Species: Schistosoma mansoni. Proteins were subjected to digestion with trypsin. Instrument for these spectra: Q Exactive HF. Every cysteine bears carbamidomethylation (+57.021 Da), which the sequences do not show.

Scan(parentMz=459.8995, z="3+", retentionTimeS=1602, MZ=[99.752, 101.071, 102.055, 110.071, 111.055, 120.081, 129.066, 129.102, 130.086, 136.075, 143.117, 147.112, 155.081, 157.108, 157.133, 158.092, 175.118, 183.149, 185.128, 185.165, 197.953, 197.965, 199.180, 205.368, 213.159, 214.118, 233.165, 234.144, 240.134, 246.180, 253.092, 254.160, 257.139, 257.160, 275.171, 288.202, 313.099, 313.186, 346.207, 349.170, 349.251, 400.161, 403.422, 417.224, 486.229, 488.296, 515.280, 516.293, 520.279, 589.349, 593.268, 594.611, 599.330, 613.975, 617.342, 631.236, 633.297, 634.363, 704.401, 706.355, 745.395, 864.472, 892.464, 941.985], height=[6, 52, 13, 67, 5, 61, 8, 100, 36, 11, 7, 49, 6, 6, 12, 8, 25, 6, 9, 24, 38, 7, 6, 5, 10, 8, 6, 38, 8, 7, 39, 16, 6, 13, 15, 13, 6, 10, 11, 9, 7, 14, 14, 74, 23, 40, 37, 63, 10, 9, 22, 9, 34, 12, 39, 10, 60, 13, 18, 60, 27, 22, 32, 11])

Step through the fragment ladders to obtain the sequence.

Taking the precursor at m/z 459.8995 with its charge of 3+, we get a neutral mass of 1376.677 Da.

For the y series, read from the C-terminus and start from water plus a proton (19.018):
y1 147.112: +128.094 = K
y2 234.144: +87.032 = S
y3 349.170: +115.026 = D
y4 486.229: +137.059 = H
y5 633.297: +147.068 = F
The gap from the last y ion to the whole peptide (MH+) is 744.39, which corresponds to a stretch of undetermined residues

Series: b; read from: N-terminus; start: a proton (1.007):
b2 254.160: +253.153 = a mass that would fit P + R
b3 417.224: +163.064 = Y
b4 516.293: +99.069 = V
b5 617.342: +101.049 = T
b6 745.395: +128.053 = Q
b7 892.464: +147.069 = F

Putting the steps together: [gap 253.153]YVTQFHDSK. This is not a full sequence.

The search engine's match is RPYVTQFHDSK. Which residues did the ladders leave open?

RP accounts for the 253.153 gap (calc. 253.154).
Whole peptide: calculated 1376.684 Da, measured 1376.677.

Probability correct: 99%
Interpreted peaks: Imm-Q = 101.071 | Imm-H = 110.071 | Imm-F = 120.081 | y1-H2O = 129.102 | y1-NH3 = 130.086 | Imm-Y = 136.075 | y1 = 147.112 | y2 = 234.144 | internal HD = 253.092 | b2 = 254.160 | y3 = 349.170 | internal FHD = 400.161 | b3 = 417.224 | y4 = 486.229 | a4 = 488.296 | b4 = 516.293 | b5-H2O = 599.330 | b5 = 617.342 | y5 = 633.297 | b6 = 745.395 | a7 = 864.472 | b7 = 892.464